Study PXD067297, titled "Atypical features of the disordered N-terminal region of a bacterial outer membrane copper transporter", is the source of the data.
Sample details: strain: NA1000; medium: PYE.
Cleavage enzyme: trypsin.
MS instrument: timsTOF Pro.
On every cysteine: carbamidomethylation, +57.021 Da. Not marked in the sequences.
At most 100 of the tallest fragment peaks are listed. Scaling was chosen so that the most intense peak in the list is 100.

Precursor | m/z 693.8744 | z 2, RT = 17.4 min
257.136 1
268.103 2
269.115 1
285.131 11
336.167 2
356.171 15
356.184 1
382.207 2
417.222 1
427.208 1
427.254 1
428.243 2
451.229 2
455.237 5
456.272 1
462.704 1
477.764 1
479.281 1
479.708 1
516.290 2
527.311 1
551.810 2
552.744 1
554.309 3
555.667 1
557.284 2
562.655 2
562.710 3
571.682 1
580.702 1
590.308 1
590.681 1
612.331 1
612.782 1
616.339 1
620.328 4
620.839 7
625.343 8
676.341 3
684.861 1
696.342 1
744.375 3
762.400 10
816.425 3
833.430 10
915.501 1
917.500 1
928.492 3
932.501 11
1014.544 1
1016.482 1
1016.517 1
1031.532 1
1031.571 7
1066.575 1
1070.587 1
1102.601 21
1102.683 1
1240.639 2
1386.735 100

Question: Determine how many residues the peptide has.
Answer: 12 residues in total.

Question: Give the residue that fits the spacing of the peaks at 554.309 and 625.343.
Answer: The residue mass of alanine (A) is 71.037, which matches the gap of 71.034.

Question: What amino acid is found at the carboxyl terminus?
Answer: Arginine (R)

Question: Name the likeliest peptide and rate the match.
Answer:
1. FHAVVAHHDVVR (very strong, 99%)

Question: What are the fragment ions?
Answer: 1386.735 -> prec | 1102.601 -> y10 | 356.171 -> b3 | 285.131 -> b2 | 932.501 -> y8 | 833.430 -> y7 | 762.400 -> b7 | 625.343 -> b6 | 1031.571 -> y9 | 455.237 -> b4 | 620.328 -> y11²⁺ | 554.309 -> b5 | 816.425 -> y7-NH3 | 451.229 -> HDVV internal | 516.290 -> y9²⁺ | 551.810 -> y10²⁺ | 557.284 -> b10²⁺ | 1014.544 -> y9-NH3 | 257.136 -> a2 | 684.861 -> prec-H2O²⁺ | 417.222 -> y7²⁺

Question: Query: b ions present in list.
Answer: b2, b3, b4, b5, b6, b7 and b10.

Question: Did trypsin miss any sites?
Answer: Zero missed sites.

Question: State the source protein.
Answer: Phosphatase/phosphohexomutase family protein (CCNA_02181, A0A0H3C8E9), residues 133 to 144.

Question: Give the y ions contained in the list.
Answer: y7, y8, y9, y10 and y11.